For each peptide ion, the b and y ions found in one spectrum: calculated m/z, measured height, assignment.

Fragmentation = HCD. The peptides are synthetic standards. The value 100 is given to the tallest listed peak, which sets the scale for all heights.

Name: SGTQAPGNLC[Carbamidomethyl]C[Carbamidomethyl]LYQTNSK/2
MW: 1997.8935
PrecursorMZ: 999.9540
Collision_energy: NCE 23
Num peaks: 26
147.113 2 y1
234.145 5 y2
246.108 2 b3
348.188 6 y3
374.167 11 b4
445.204 93 b5
449.235 21 y4
542.257 7 b6
577.294 21 y5
713.321 5 b8
740.357 15 y6
777.856 100 y13++
813.374 38 y14++
826.405 15 b9
853.441 5 y7
877.403 11 y15++
927.927 7 y16++
986.436 6 b10
1013.472 11 y8
1173.503 20 y9
1259.551 7 b12
1286.587 10 y10
1422.614 5 b13
1457.651 5 y12
1554.704 71 y13
1625.741 6 y14

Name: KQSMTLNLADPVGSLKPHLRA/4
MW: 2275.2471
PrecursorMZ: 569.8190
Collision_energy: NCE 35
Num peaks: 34
246.156 4 y2
257.161 4 b2
288.644 1 b5++
297.180 4 y5++
344.193 3 b3
345.186 1 b6++
359.240 3 y3
361.227 3 y6++
392.240 28 y11+++
402.208 7 b7++
430.582 3 y12+++
458.750 6 b8++
461.285 3 y8++
475.233 5 b4
489.796 38 y9++
496.299 3 y4
539.330 16 y10++
576.281 18 b5
587.856 100 y11++
593.352 47 y5
645.370 34 y12++
680.888 26 y13++
689.365 13 b6
721.447 9 y6
737.430 5 y14++
794.452 4 y15++
803.408 24 b7
834.531 4 y7
916.492 3 b8
921.563 3 y8
978.584 12 y9
1077.653 2 y10
1102.556 2 b10
1174.705 2 y11

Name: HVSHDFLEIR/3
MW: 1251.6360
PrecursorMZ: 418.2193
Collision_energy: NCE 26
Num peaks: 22
175.119 11 y1
231.116 41 b4++
237.135 12 b2
265.668 2 y4++
288.203 44 y2
288.630 100 b5++
324.167 4 b3
339.203 2 y5++
362.164 32 b6++
417.246 45 y3
418.706 6 b7++
461.226 6 b4
465.246 8 y7++
483.227 6 b8++
508.762 12 y8++
530.330 55 y4
558.296 10 y9++
576.253 22 b5
677.398 36 y5
723.321 6 b6
792.425 24 y6
836.405 1 b7

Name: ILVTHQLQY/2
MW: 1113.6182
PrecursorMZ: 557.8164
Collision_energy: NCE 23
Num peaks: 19
182.081 70 y1
227.175 100 b2
310.140 34 y2
326.244 11 b3
346.708 4 b6++
403.250 11 b7++
423.224 3 y3
427.292 2 b4
467.279 98 b8++
501.274 3 y8++
551.282 3 y4
564.350 4 b5
688.341 5 y5
692.409 12 b6
789.389 17 y6
805.493 47 b7
888.457 64 y7
933.552 43 b8
1001.541 12 y8

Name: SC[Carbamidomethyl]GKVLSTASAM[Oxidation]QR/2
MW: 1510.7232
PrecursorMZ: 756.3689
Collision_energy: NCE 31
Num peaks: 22
175.119 10 y1
248.070 33 b2
303.178 3 y2
305.091 17 b3
433.186 34 b4
450.213 4 y3
521.250 5 y4
532.255 80 b5
604.327 8 y11++
608.282 19 y5
632.838 15 y12++
645.339 43 b6
679.319 18 y6
712.853 8 y13++
732.371 14 b7
780.367 30 y7
833.419 6 b8
867.399 84 y8
904.456 5 b9
980.483 100 y9
1079.551 64 y10
1264.668 7 y12

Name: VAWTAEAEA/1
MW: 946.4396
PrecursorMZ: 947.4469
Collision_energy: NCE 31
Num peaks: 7
171.113 23 b2
290.135 26 y3
357.192 84 b3
458.240 100 b4
529.277 58 b5
658.320 69 b6
729.357 37 b7

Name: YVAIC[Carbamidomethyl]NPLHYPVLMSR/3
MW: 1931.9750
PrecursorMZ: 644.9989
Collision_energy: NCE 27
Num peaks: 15
175.119 3 y1
263.139 21 b2
334.176 8 b3
606.832 7 y10++
663.853 5 y11++
702.397 13 y6
743.868 24 y12++
800.410 13 y13++
835.929 100 y14++
836.423 96 b14++
865.460 9 y7
885.463 9 y15++
1002.519 7 y8
1115.603 2 y9
1212.656 5 y10

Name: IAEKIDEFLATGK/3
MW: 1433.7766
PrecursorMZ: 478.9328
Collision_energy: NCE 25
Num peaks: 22
147.113 2 y1
185.128 10 b2
204.134 5 y2
245.155 2 y5++
305.182 9 y3
318.689 2 y6++
376.219 22 y4
400.213 2 b7++
442.266 4 b4
473.748 2 b8++
489.303 15 y5
561.314 13 y10++
625.835 27 y11++
636.372 7 y6
661.354 100 y12++
670.377 1 b6
765.414 4 y7
799.420 10 b7
880.441 9 y8
946.488 11 b8
993.525 9 y9
1121.620 1 y10

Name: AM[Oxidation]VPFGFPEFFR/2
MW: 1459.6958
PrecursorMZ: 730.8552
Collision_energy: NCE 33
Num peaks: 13
175.119 3 y1
219.080 80 b2
318.148 15 b3
322.187 2 y2
469.256 4 y3
572.285 15 y9++
621.819 3 y10++
695.351 28 y5
842.420 5 y6
899.441 22 y7
1046.509 15 y8
1143.562 100 y9
1242.631 10 y10

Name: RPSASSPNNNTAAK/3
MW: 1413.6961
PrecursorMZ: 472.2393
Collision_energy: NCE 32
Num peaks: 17
147.113 13 y1
218.150 13 y2
254.161 4 b2
289.187 10 y3
293.651 1 b6++
341.193 5 b3
342.177 2 b7++
390.235 12 y4
412.230 20 b4
415.212 8 y8++
499.262 25 b5
504.278 18 y5
586.294 100 b6
618.321 12 y6
732.363 5 y7
797.390 5 b8
829.416 3 y8

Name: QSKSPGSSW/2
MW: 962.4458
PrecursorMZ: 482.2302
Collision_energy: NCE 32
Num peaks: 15
205.097 100 y1
216.098 4 b2
292.129 62 y2
344.193 3 b3
379.161 3 y3
380.185 3 b8++
431.225 8 b4
436.183 1 y4
533.235 28 y5
585.299 3 b6
620.267 6 y6
672.331 5 b7
748.362 8 y7
759.363 9 b8
835.394 7 y8

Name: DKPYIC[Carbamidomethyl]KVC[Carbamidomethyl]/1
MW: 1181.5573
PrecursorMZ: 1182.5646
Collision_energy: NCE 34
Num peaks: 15
179.048 8 y1
244.129 13 b2
278.117 13 y2
341.182 7 b3
406.212 48 y3
504.245 17 b4
566.242 100 y4
617.329 43 b5
679.327 38 y5
777.360 27 b6
842.390 7 y6
905.455 48 b7
939.443 80 y7
1004.523 54 b8
1067.538 24 y8

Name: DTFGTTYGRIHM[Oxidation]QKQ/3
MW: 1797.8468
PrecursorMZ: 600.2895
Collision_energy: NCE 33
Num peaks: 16
147.076 34 y1
217.082 64 b2
275.171 33 y2
364.150 3 b3
403.230 8 y3
421.172 5 b4
507.269 12 y8++
550.265 17 y4
588.801 21 y9++
639.325 32 y10++
689.848 29 y11++
718.359 100 y12++
791.893 51 y13++
800.408 3 y6
1013.531 5 y8
1176.594 2 y9